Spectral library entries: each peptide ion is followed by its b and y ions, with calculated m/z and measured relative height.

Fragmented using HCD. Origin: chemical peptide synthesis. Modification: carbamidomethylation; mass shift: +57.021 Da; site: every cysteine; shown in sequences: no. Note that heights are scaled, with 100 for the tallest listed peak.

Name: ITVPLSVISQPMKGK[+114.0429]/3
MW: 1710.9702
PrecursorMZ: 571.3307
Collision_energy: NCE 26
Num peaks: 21
215.1390 18 b2
261.1557 6 y1
314.2074 2 b3
318.1772 6 y2
337.6863 19 y5++
446.2722 3 y3
501.7737 3 y8++
577.3126 3 y4
594.8239 3 y10++
611.3763 3 b6
651.3659 3 y11++
674.3654 93 y5
699.8923 100 y12++
710.4447 11 b7
726.4182 2 b14++
749.4265 37 y13++
799.9504 16 y14++
802.4240 7 y6
889.4560 24 y7
1002.5401 6 y8
1188.6405 3 y10

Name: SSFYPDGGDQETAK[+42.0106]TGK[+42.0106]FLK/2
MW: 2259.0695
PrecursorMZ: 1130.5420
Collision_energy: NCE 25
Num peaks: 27
147.1128 2 y1
260.1969 2 y2
322.1397 15 b3
407.2653 4 y3
485.2031 7 b4
577.3708 1 y4
582.2559 1 b5
634.3923 6 y5
735.4399 10 y6
754.3043 1 b7
888.4442 100 y16++
905.5455 6 y7
926.3527 1 b9
969.9758 29 y17++
976.5826 6 y8
1043.5100 5 y18++
1054.4113 1 b10
1077.6302 7 y9
1183.4539 2 b11
1206.6729 4 y10
1334.7314 4 y11
1449.7584 2 y12
1506.7799 2 y13
1525.6442 2 b14
1563.8013 5 y14
1678.8282 1 y15
1775.8810 17 y16

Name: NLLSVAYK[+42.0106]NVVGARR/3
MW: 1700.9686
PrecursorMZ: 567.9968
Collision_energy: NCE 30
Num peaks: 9
175.1190 1 y1
228.1343 12 b2
341.2183 7 b3
552.8173 6 y9++
588.3358 19 y10++
637.8701 15 y11++
681.3860 83 y12++
737.9281 100 y13++
794.4701 2 y14++

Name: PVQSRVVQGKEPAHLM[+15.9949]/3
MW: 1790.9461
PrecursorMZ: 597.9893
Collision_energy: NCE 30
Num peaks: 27
166.0532 88 y1
197.1284 45 b2
279.1373 66 y2
334.1979 12 b6++
383.7321 7 b7++
416.1962 21 y3
421.2155 11 y7++
447.7614 10 b8++
449.7262 19 y8++
487.2333 8 y4
513.7555 12 y9++
540.3196 10 b10++
584.2861 84 y5
604.8409 58 b11++
653.3673 8 b12++
667.3886 15 b6
688.8859 11 b13++
713.3287 33 y6
734.3904 14 y13++
757.4153 100 b14++
766.4570 36 b7
813.9573 32 b15++
841.4236 23 y7
847.9540 11 y15++
894.5156 24 b8
898.4451 32 y8
951.5370 17 b9

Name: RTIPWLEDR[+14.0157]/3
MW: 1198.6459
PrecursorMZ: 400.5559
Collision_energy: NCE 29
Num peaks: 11
189.1346 28 y1
234.6501 2 b4++
258.1561 7 b2
273.6477 1 y4++
304.1616 25 y2
371.2401 100 b3
433.2041 58 y3
468.2929 6 b4
546.2882 64 y4
654.3722 36 b5
732.3675 15 y5

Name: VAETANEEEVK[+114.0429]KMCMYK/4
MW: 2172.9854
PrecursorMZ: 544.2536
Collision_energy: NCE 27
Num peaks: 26
147.1128 23 y1
171.1128 61 b2
300.1554 11 b3
310.1761 8 y2
401.2031 20 b4
430.6950 6 y6++
551.7639 18 y7++
568.2581 12 y12+++
586.2831 15 b6
591.9371 9 y13+++
601.2982 42 y8++
625.6197 23 y14+++
657.8123 9 b11++
665.8195 58 y9++
668.6339 15 y15+++
692.3129 14 y16+++
715.3257 13 b7
730.3408 70 y10++
732.2878 14 y5
794.8621 62 y11++
844.3683 15 b8
851.8835 100 y12++
860.3827 11 y6
887.4020 64 y13++
937.9259 75 y14++
1102.5206 8 y7

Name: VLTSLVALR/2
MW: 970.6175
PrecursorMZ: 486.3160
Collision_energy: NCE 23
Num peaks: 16
175.1190 4 y1
213.1598 100 b2
286.2000 1 y5++
288.2030 6 y2
314.2074 18 b3
359.2401 17 y3
380.2398 19 y7++
401.2395 5 b4
436.7818 6 y8++
458.3085 35 y4
514.3235 6 b5
571.3926 13 y5
613.3920 2 b6
658.4246 22 y6
759.4723 95 y7
872.5564 7 y8

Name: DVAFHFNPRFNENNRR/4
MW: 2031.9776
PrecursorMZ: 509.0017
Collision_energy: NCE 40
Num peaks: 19
175.1190 38 y1
187.1068 100 y4+++
215.1026 23 b2
280.1566 7 y4++
286.1397 8 b3
331.2201 1 y2
401.5428 3 y9+++
401.6994 2 y6++
439.5571 3 y10+++
475.2336 4 y7++
488.5799 23 y11+++
534.2662 37 y12+++
559.3059 1 y4
583.2890 11 y13+++
601.8105 7 y9++
606.9680 9 y14+++
658.8320 8 y10++
732.3661 24 y11++
800.8956 6 y12++

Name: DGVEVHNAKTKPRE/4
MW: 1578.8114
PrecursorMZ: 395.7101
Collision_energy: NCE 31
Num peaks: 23
148.0604 4 y1
173.0557 12 b2
272.1241 4 b3
304.1616 2 y2
315.6821 8 y5++
351.1771 4 b10+++
360.8685 75 y9+++
379.7296 6 y6++
393.8913 46 y10+++
401.2143 62 y3
415.2481 10 y7++
436.9055 35 y11+++
469.9283 21 y12+++
472.2696 40 y8++
488.9354 10 y13+++
529.3093 40 y4
540.7991 100 y9++
590.3333 44 y10++
630.3569 35 y5
654.8546 52 y11++
758.4519 8 y6
829.4890 8 y7
943.5320 12 y8

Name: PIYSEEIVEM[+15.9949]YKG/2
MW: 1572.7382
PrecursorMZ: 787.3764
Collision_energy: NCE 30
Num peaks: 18
204.1343 45 y2
211.1441 88 b2
367.1976 29 y3
374.2074 27 b3
461.2395 15 b4
514.2330 38 y4
590.2820 17 b5
643.2756 44 y5
719.3246 61 b6
742.3440 56 y6
832.4087 34 b7
855.4280 39 y7
931.4771 18 b8
984.4706 41 y8
1060.5198 12 b9
1113.5133 32 y9
1200.5453 100 y10
1363.6086 68 y11

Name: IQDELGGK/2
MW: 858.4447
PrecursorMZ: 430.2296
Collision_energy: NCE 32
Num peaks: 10
147.1128 11 y1
204.1343 26 y2
242.1499 13 b2
261.1557 77 y3
357.1768 4 b3
374.2398 47 y4
486.2195 3 b4
503.2824 25 y5
618.3093 100 y6
746.3679 62 y7

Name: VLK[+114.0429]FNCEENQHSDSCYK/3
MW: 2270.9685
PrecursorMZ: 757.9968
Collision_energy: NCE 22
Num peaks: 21
147.1128 2 y1
213.1598 9 b2
310.1761 2 y2
448.6820 4 y7++
455.2976 29 b3
557.2388 5 y4
569.7327 4 y9++
602.3660 6 b4
634.2540 3 y10++
672.2657 2 y5
698.7753 3 y11++
757.3463 85 b11++
759.2978 6 y6
778.7906 8 y12++
835.8121 26 y13++
858.3757 4 b13++
896.3567 4 y7
909.3463 100 y14++
1030.4153 56 y15++
1063.4387 2 b16++
1086.9573 4 y16++

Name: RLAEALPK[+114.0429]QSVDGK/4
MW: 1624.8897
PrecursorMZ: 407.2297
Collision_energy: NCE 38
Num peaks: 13
147.1128 15 y1
204.1343 50 y2
253.1345 3 y5++
270.1924 7 b2
319.1612 20 y3
341.2296 17 b3
418.2296 5 y4
470.2722 100 b4
486.7591 19 y8++
505.2617 11 y5
541.3093 96 b5
654.3933 7 b6
875.4581 5 y7

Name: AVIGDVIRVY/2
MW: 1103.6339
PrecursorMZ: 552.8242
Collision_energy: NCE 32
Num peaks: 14
171.1128 34 b2
182.0812 4 y1
281.1496 2 y2
284.1969 4 b3
341.2183 2 b4
437.2507 9 y3
456.2453 2 b5
467.7715 3 y8++
550.3348 19 y4
649.4032 21 y5
764.4301 23 y6
821.4516 100 y7
824.4988 3 b8
934.5356 58 y8